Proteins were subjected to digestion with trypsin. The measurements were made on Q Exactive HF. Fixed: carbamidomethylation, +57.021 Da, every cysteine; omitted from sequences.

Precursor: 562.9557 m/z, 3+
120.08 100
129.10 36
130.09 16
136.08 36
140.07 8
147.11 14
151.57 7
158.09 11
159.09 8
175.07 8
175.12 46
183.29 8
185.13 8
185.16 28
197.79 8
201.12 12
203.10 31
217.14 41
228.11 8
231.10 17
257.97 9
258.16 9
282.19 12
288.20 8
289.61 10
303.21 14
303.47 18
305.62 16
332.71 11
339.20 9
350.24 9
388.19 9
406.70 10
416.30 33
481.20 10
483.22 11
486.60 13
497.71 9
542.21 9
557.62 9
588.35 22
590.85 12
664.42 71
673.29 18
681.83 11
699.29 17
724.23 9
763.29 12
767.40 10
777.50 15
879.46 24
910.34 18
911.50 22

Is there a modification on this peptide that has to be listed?
Yes - oxidation on M3.

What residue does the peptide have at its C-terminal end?
That is arginine (R).

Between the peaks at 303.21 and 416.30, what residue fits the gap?
The difference is 113.09, which corresponds to leucine or isoleucine (L/I), residue mass 113.08.

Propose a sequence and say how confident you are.
DDM[+15.9949]EKAGFLTFLKR (0.99)

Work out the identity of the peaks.
120.08 [Imm-F], 664.42 [y5], 175.12 [y1], 416.30 [y3], 699.29 [b7-CH4SO], 777.50 [y6], 303.21 [y2], 590.85 [y10(2+)], 763.29 [b7], 282.19 [y4(2+)], 332.71 [y5(2+)], 158.09 [y1-NH3]